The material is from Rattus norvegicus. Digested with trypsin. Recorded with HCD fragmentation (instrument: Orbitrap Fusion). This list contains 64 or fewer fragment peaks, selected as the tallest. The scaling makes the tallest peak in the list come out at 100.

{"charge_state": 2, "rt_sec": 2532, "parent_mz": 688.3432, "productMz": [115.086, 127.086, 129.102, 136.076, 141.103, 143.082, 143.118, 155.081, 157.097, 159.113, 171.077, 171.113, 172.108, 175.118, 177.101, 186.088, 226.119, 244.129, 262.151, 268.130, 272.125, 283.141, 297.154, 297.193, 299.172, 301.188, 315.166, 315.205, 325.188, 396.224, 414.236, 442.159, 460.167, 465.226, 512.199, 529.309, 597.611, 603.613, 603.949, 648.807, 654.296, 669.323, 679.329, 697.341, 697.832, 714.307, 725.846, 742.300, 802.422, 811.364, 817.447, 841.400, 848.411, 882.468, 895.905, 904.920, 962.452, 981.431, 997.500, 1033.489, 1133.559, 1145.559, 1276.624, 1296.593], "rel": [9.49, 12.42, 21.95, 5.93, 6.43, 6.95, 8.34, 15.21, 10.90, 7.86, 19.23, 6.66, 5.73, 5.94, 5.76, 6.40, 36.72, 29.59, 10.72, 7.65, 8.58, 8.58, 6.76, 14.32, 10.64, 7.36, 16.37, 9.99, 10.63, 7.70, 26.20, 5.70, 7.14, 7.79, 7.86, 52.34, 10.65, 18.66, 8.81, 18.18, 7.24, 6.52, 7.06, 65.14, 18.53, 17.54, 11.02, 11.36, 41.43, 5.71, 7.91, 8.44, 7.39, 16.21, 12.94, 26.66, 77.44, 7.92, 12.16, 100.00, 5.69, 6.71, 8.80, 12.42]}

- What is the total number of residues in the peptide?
  Its length is 13 residues.

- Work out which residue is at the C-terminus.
  R = arginine.

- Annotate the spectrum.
  internal PG-CO 127.086 | a2 129.102 | internal VA-CO 143.118 | internal PG 155.081 | b2 157.097 | internal VA 171.113 | y1 175.118 | b3-H2O 226.119 | b3 244.129 | y2 262.151 | internal GSVA 315.166 | b4-H2O 325.188 | b5-H2O 396.224 | b5 414.236 | y5 529.309 | y7 802.422 | y8 962.452 | y9 1033.489 | y12 1276.624

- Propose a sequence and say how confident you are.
  VGSVAC(cam)LC(cam)PGLSR
P(correct): 99%